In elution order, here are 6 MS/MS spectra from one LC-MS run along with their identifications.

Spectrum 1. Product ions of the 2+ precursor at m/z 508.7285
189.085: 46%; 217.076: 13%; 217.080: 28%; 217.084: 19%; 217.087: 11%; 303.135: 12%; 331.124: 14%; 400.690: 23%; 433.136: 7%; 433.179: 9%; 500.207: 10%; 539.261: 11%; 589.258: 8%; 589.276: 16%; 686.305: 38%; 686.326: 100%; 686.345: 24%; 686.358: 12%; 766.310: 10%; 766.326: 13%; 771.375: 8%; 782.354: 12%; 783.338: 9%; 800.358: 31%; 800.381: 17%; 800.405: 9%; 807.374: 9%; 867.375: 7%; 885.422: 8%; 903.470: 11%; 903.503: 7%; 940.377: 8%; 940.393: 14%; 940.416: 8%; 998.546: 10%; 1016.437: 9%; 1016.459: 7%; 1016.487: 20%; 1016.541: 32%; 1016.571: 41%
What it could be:
1. SENPGQTHF, probability 90%
Monoisotopic mass: 1015.4359 Da
Precursor error: +6.4 ppm
Bond coverage: 3 of 8
Fragment matches: 686.326 is y6 | 189.085 is a2 | 800.358 is y7 | 217.080 is b2 | 400.690 is y7(2+) | 589.276 is y5 | 331.124 is b3 | 782.354 is y7-H2O | 303.135 is a3 | 500.207 is precursor-NH3(2+) | 1016.437 is precursor | 783.338 is y7-NH3

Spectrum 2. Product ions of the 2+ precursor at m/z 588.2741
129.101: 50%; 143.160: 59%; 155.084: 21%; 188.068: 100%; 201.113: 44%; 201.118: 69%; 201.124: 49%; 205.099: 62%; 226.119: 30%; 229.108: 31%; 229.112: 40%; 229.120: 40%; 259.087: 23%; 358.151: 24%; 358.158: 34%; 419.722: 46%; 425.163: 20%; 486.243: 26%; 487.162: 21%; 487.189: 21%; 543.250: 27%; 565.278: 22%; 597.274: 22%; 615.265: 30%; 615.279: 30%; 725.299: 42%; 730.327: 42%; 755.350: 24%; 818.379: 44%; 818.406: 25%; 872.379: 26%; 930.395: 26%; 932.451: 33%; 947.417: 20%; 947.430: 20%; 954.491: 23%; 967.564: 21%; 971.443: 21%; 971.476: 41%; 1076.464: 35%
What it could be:
1. VEEADGNKQW, probability 90%
Monoisotopic mass: 1174.5255 Da
Precursor error: +7.0 ppm
Bond coverage: 4 of 9
Fragment matches: 205.099 is y1 | 201.124 is a2 | 818.379 is y7 | 730.327 is y6-NH3 | 229.120 is b2 | 1076.464 is y9 | 358.158 is b3 | 615.279 is y5-NH3 | 930.395 is y8-NH3 | 971.443 is b9 | 947.417 is y8

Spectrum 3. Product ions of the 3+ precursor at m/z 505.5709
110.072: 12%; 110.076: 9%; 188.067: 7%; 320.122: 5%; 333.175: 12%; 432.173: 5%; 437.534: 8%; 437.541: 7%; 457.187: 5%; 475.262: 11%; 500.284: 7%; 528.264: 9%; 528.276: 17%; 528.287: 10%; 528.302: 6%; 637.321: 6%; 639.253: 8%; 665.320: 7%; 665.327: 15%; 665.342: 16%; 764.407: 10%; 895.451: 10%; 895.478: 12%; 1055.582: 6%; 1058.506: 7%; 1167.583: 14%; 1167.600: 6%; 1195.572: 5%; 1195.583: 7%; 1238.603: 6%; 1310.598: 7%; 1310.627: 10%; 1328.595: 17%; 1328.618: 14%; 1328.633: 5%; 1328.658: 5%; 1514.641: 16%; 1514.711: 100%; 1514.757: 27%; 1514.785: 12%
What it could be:
1. REIEHVMYHDW, probability 99%
Monoisotopic mass: 1513.6772 Da
Precursor error: +9.0 ppm
Bond coverage: 7 of 10
Fragment matches: 528.276 is b4 | 665.342 is b5 | 1167.583 is a9 | 333.175 is b5(2+) | 110.072 is H immonium | 895.451 is b7 | 764.407 is b6 | 500.284 is a4 | 1310.598 is b10 | 1058.506 is b8 | 432.173 is internal MYH | 457.187 is y3 | 1195.572 is b9 | 320.122 is y2

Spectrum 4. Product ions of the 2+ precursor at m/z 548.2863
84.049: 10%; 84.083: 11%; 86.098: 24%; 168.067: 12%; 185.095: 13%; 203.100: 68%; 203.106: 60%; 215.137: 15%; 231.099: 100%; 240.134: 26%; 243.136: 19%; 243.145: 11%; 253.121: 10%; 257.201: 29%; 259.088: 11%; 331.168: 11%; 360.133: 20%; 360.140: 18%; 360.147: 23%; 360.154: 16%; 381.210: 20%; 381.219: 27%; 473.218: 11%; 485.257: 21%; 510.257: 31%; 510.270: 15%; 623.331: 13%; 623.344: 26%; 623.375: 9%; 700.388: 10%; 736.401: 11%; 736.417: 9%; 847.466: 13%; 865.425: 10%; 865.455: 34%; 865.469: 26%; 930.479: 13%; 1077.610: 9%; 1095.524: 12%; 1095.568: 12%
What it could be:
1. TEEILEKSF, probability 99%
Monoisotopic mass: 1094.5496 Da
Precursor error: +7.7 ppm
Bond coverage: 7 of 8
Fragment matches: 231.099 is b2 | 203.100 is a2 | 510.257 is y4 | 623.344 is y5 | 865.469 is y7 | 86.098 is L/I immonium | 381.210 is y3 | 243.136 is internal EI | 360.140 is b3 | 930.479 is b8 | 847.466 is y7-H2O | 473.218 is b4 | 253.121 is y2 | 736.417 is y6

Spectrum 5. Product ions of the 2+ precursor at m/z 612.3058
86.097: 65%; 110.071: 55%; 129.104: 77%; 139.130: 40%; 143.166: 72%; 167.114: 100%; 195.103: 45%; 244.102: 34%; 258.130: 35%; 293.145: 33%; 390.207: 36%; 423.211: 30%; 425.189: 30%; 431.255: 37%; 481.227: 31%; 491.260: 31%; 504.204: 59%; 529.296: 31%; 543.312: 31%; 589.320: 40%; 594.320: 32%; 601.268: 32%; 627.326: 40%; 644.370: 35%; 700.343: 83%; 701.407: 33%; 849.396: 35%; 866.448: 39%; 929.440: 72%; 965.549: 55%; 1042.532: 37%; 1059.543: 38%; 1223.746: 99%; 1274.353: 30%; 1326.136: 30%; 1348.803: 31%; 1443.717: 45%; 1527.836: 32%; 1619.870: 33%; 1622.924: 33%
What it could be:
1. KEMDPVTQLY, probability 98%
Monoisotopic mass: 1222.5904 Da
Precursor error: +5.4 ppm
Bond coverage: 5 of 9
Fragment matches: 700.343 is b6 | 929.440 is b8 | 86.097 is L/I immonium | 504.204 is b4 | 1042.532 is b9 | 601.268 is b5

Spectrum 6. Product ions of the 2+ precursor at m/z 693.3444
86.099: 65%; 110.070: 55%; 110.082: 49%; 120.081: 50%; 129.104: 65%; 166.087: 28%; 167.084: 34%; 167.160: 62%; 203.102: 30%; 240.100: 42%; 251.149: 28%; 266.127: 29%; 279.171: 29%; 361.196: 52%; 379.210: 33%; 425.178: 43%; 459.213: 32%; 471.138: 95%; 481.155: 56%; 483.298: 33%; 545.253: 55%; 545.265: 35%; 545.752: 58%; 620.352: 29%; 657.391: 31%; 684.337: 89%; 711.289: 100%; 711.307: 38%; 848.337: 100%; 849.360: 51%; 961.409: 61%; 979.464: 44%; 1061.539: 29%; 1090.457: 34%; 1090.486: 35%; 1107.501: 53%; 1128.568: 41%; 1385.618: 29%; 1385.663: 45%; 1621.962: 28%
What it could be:
1. QEDDLQHLQLF, probability 90%
Monoisotopic mass: 1384.6623 Da
Precursor error: +8.6 ppm
Bond coverage: 4 of 10
Fragment matches: 711.289 is b6-H2O | 471.138 is b4-NH3 | 684.337 is precursor-H2O(2+) | 86.099 is L/I immonium | 545.752 is b9-NH3(2+) | 545.253 is b9-H2O(2+) | 110.070 is H immonium | 1107.501 is b9 | 120.081 is F immonium | 979.464 is b8 | 425.178 is b7-NH3(2+) | 240.100 is b2-H2O | 1128.568 is y9 | 1090.486 is b9-NH3 | 379.210 is internal LQH | 266.127 is internal QH | 279.171 is y2 | 251.149 is internal HL | 166.087 is y1

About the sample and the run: The sample originates from Homo sapiens. Conditions of this sample: strain: LCL 721.220; material: B-lymphoblast cell line; genotype: HLA-B*44:02 with tapasin; extract: MHC class I immunoaffinity purified peptides, acid eluted; fraction: 7. The workflow contained no protease digestion step. Measurements were performed with TripleTOF 5600 as the instrument.